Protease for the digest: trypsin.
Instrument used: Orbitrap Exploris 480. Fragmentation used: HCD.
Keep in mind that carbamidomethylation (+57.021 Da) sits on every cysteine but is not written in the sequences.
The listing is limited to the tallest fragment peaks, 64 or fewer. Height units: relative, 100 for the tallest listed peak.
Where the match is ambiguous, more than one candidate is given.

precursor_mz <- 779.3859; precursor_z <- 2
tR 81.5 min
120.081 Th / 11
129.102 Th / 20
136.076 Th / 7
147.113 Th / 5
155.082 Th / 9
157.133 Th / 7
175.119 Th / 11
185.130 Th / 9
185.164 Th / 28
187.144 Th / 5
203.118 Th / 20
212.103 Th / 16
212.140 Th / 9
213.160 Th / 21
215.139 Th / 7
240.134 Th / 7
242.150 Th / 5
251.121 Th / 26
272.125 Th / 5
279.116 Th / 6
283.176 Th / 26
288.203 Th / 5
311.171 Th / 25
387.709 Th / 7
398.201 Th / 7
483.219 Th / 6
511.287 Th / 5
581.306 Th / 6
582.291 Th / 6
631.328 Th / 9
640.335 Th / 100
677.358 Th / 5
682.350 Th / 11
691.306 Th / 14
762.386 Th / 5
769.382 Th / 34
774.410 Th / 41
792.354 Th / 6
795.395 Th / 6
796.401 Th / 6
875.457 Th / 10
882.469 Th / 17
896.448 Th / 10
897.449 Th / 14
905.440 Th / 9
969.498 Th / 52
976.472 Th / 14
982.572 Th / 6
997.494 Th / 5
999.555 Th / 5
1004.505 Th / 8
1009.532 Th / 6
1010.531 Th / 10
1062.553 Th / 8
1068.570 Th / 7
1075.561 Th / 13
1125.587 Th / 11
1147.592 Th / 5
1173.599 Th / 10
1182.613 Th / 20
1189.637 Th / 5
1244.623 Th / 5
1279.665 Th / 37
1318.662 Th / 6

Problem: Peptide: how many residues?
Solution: Residue count: 15.

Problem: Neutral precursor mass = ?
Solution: By the relation M = (m/z − 1.00728) × 2, M is 1556.757 Da.

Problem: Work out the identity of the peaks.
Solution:
120.08	immonium F
155.08	int(PG)
175.12	y1
212.10	int(PGG)
251.12	a2
279.12	b2
311.17	int(PGGV)
398.20	int(PGGVS)
511.29	int(PGGVSL)
581.31	y5
631.33	y13-H2O²⁺
640.34	y13²⁺
682.35	y6
769.38	y7
882.47	y8
969.50	y9
1068.57	y10
1125.59	y11
1182.61	y12
1279.67	y13

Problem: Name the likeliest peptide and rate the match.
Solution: FMPGGVSLSTSAFTR
Chance of being right: 0.99
Looks chimeric with: IVLTDFSNKEISLTPTQVSSR/3 at m/z 779.09, with b2 213.16, y6 677.36, y7 774.41, y8 875.46, b10 1147.59